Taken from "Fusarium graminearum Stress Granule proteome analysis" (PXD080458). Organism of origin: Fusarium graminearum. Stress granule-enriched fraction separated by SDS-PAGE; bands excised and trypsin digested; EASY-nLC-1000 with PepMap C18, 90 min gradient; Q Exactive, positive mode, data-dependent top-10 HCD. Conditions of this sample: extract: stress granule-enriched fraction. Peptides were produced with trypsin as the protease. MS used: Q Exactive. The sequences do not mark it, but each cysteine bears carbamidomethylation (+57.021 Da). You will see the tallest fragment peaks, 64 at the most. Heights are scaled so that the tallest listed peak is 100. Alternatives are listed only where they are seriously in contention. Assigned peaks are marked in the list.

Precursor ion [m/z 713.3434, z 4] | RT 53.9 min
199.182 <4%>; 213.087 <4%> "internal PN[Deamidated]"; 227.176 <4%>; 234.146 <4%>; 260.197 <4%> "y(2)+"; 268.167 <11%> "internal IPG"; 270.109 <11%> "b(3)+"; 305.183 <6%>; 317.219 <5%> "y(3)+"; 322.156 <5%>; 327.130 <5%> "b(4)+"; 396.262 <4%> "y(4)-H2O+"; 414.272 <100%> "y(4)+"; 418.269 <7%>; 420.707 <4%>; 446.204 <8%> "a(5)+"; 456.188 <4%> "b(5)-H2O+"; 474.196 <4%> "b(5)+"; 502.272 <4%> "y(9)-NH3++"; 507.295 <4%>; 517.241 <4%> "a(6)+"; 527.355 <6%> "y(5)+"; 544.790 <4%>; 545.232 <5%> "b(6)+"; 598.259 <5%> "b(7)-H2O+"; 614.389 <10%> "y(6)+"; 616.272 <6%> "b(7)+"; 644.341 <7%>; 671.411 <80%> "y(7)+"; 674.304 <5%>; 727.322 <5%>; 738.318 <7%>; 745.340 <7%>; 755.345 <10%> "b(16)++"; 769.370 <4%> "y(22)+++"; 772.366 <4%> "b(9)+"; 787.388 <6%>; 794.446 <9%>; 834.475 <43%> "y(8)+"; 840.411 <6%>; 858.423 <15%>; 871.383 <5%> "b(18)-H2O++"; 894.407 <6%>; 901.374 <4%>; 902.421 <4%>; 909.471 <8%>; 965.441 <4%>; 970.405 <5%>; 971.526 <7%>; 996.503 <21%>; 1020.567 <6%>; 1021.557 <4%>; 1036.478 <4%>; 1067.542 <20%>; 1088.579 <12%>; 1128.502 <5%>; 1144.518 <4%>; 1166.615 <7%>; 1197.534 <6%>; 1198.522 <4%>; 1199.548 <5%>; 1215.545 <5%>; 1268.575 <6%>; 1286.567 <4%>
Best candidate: GPN[Deamidated]GFAAGVAAQHSQDYSAWYGSIPGLK
Confidence: 95%
Precursor mass error: +1.3 ppm; Bonds covered: 14 of 27; Precursor neutral mass: 2849.344 Da; Order taken from the database: G1-N3, G8-V9, A10-D16, Y17-W20, L27-K28